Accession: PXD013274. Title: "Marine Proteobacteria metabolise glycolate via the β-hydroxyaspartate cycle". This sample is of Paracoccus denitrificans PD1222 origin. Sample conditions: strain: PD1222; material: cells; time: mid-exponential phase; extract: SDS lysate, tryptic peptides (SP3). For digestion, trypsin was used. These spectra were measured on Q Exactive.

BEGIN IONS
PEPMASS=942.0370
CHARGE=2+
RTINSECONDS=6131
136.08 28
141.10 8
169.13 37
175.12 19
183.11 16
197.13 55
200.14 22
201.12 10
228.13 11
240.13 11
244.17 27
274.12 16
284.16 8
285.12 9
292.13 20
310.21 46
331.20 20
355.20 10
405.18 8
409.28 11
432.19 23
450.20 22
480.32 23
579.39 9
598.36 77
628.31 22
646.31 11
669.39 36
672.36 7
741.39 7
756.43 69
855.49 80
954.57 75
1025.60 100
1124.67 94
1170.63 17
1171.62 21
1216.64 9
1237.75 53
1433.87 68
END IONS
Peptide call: SAFGSPVIVAVVSAPVASPK
Posterior probability: 99%
Could also be: none in contention
Modified residues: none; Elemental formula: C87H143N21O25; Calculated mass: 1882.0564 Da; Matched intensity: 84%; Residues the ladder does not order: S1-S5, P6-V7, P15-A17, P19-K20
Annotation: 1025.60: y11; 1124.67: y12; 855.49: y9; 598.36: y6; 954.57: y10; 756.43: y8; 1433.87: y15; 197.13: internal-PV; 1237.75: y13; 310.21: internal-PVI; 169.13: internal-PV-CO; 669.39: y7; 244.17: y2; 480.32: internal-PVIVA; 432.19: b5-H2O; 450.20: b5; 628.31: b7-H2O; 292.13: internal-FGS; 331.20: y3; 274.12: internal-FGS-H2O; 646.31: b7; 409.28: internal-PVIV; 355.20: internal-VSAP; 579.39: internal-PVIVAV; 284.16: internal-SPV; 741.39: b8-H2O